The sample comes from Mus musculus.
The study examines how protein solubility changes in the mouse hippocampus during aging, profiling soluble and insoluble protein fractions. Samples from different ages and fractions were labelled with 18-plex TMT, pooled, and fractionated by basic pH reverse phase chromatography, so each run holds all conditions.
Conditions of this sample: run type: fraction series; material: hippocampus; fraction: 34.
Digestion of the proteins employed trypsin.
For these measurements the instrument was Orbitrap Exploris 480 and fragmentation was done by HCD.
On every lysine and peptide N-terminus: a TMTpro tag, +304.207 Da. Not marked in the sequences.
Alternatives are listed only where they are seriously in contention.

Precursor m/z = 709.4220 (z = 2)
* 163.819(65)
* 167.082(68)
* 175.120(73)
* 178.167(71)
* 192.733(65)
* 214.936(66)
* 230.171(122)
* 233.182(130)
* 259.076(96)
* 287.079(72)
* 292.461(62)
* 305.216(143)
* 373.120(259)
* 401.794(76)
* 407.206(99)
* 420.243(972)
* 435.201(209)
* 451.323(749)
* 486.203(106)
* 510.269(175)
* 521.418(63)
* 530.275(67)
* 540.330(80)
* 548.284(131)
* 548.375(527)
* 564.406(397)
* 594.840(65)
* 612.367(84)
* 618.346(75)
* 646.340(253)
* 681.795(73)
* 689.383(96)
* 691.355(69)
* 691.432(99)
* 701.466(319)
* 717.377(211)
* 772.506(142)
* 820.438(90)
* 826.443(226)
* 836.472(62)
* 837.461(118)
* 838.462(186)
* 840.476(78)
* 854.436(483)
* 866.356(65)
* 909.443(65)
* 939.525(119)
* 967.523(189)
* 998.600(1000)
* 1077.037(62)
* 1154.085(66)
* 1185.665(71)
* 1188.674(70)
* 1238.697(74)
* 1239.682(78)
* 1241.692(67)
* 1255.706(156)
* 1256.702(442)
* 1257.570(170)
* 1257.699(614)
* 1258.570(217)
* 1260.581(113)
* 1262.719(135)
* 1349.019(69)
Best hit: DPEAHIK, 0.98
Molecular formula: C51[13C]14H106N12[15N]4O18
Intensity explained: 50%
Bond coverage: 5 of 6
Protein match: Misshapen-like kinase 1 (Mink1, Q9JM52)
Organism: Mus musculus
Stretches of unproven order: P2-E3
Peak assignments: intact tag (305.216), b1 (420.243), int. PEAH (435.201), y1 (451.323), int. PEAHI (548.284), y2 (564.406), a3 (618.346), b3 (646.340), a4 (689.383), y3 (701.466), b4 (717.377), y4 (772.506), a5 (826.443), b5 (854.436), a6 (939.525), b6 (967.523), y6 (998.600)